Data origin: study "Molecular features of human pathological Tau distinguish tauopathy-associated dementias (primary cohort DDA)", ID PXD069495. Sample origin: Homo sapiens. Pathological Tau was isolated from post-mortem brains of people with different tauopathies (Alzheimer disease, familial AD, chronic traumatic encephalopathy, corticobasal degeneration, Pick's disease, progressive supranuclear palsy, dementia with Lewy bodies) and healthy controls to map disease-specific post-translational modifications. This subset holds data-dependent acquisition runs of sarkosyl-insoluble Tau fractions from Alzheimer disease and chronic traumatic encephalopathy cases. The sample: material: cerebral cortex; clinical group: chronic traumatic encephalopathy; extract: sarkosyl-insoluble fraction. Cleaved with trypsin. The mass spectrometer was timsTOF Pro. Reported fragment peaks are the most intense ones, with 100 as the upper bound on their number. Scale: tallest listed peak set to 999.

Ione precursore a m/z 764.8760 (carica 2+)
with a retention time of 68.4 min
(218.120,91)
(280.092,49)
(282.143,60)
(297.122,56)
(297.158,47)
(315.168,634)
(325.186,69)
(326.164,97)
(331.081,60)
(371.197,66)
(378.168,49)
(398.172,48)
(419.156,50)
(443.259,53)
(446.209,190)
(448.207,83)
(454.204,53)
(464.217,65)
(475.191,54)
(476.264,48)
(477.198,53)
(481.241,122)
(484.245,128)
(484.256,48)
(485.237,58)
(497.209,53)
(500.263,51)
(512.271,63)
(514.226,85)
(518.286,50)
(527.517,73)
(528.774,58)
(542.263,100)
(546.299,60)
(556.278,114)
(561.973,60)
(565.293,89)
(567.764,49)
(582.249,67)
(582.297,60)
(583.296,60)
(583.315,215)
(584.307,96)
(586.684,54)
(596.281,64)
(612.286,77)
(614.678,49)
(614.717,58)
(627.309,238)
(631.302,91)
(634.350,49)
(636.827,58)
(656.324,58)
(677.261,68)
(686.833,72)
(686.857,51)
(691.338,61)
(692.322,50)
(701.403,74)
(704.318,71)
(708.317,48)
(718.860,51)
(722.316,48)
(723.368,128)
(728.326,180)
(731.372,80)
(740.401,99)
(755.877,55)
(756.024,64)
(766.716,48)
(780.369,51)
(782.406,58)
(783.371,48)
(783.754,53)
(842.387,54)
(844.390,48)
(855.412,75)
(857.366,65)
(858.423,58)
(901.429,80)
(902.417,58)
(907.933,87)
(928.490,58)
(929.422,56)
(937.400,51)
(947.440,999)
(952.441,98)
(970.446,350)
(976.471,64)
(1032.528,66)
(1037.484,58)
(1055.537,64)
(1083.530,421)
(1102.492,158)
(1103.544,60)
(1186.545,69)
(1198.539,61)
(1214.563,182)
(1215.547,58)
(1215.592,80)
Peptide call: LEQGQAIDDLMPAQ
Match confidence: very high
Modifications: none
Monoisotopic mass: 1527.7239 Da
Matched intensity: 31%
Backbone bonds with an ion: 8 of 13
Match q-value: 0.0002
Protein match: Creatine kinase B-type (CKB, P12277)
Organism: Homo sapiens
Precursor neutral mass: 1527.737 Da
Termini: one end was not made by the enzyme
Order not fixed by the main ion series: L1-Q3, G4-Q5, P12-Q14
Fragment annotation: y3 315.168; b10 1083.530; b9 970.446; b6 627.309; y4 446.209; b11 1214.563; b7-17 723.368; b5 556.278; y5-17 542.263; b7 740.401; b9-18 952.441; b8 855.412; b3 371.197; a10 1055.537; y8 902.417; prec-18^2 755.877; y3-18 297.158